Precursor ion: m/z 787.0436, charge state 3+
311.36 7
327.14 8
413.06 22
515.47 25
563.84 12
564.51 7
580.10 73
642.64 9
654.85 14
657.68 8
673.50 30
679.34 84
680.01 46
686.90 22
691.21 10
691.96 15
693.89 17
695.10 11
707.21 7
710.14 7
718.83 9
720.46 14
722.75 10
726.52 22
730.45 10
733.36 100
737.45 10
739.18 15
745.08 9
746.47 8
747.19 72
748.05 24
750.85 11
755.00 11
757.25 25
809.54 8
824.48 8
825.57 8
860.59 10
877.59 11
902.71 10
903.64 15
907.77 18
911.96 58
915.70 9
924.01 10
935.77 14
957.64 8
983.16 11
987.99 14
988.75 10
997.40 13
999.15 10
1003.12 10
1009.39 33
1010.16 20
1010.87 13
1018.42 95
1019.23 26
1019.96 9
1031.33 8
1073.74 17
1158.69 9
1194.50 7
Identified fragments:
733.36: b12++
911.96: b15++
1019.96: b17++
Proposed sequence: EEFMLKLMRSLSEEVESSES-(-0.98) [unlikely] or SASQYGQDTIRGHPGSSRGGRQG [unlikely]

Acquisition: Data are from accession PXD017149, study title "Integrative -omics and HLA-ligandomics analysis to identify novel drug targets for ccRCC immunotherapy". Species: Homo sapiens. HLA class I (W6/32) and class II (Tü39, L243) peptide complexes immunoaffinity purified from tissue; peptides analysed by reversed-phase nanoLC-MS/MS on LTQ Orbitrap, five technical replicates per sample; Proteome Discoverer search, unspecific cleavage, 5% FDR. Sample conditions: material: tumor tissue; clinical group: clear cell renal cell carcinoma; extract: HLA class II peptides (Tü39 and L243 immunoprecipitation). Enzyme field: none; sample not digested. The instrument was LTQ Orbitrap, and the fragmentation method was CID.